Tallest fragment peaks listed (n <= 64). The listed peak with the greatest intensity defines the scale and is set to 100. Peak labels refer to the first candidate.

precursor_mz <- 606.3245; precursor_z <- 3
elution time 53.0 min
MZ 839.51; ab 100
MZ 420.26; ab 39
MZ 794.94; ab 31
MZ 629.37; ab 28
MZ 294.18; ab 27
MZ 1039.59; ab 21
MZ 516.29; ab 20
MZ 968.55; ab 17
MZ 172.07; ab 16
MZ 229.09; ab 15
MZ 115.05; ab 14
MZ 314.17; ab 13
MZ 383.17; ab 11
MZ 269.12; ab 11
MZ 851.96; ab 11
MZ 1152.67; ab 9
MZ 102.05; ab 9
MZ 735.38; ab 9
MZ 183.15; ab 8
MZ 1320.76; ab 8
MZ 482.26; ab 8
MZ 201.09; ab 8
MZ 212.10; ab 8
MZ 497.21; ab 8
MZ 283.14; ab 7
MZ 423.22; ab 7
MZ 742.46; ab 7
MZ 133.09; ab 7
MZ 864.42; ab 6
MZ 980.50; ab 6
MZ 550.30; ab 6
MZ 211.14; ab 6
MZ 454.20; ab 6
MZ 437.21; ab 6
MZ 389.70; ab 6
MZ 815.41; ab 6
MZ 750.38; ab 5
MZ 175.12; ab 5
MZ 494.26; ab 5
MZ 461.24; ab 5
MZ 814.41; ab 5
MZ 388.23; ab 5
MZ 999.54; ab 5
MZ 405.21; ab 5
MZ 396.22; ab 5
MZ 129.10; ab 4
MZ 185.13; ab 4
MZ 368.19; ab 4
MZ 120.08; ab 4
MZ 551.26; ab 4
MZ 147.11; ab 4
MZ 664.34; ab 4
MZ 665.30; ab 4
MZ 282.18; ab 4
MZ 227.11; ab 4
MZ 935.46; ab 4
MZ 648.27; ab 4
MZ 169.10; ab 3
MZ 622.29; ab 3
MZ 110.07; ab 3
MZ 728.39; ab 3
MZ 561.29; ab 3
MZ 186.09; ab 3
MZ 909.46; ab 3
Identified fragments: 175.12 y1 +R; 388.23 y3 +NV; 516.29 y4 +Q; 629.37 y5 +I; 742.46 y6 +L; 839.51 y7 +P; 420.26 y7^2; 968.55 y8 +E; 1039.59 y9 +A; 1152.67 y10 +L; 1320.76 y12 +PA; 794.94 y15^2 +PGN; 851.96 y17^2 +GG; 115.05 b1 +[Carbamyl]-A; 172.07 b2 +G; 229.09 b3 +G; 383.17 b5 +PG; 497.21 b6 +N; 665.30 b8 +PA; 648.27 b8-NH3; 169.10 PA internal; 183.15 PL-CO internal; 185.13 AL internal; 201.09 AE internal; 211.14 PL internal; 212.10 NP internal; 269.12 PGN internal; 282.18 PAL internal; 283.14 NPA internal; 314.17 LAE internal; 396.22 NPAL internal; 437.21 PGNPA internal; 482.26 PALAE internal; 550.30 PGNPAL internal; 102.05 imm(E)
Best candidate: [Carbamyl]-AGGPGNPALAEPLIQNVR (almost certain)
Mods: carbamylation on the N-terminus; Formula: C78H129N25O25; Precursor mass error: -4.1 ppm; Share of listed intensity explained: 75%; Protein match: Carbamoyl-phosphate synthase [ammonia], mitochondrial (CPS1, P31327)

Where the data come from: Sample organism: Homo sapiens. Sample details: clinical group: histologically normal; time: adult; material: liver; extract: basic reversed-phase peptide fractionation; method: basic reversed-phase fractionation, LTQ Orbitrap Velos; fraction: 11. Peptides were fragmented with HCD.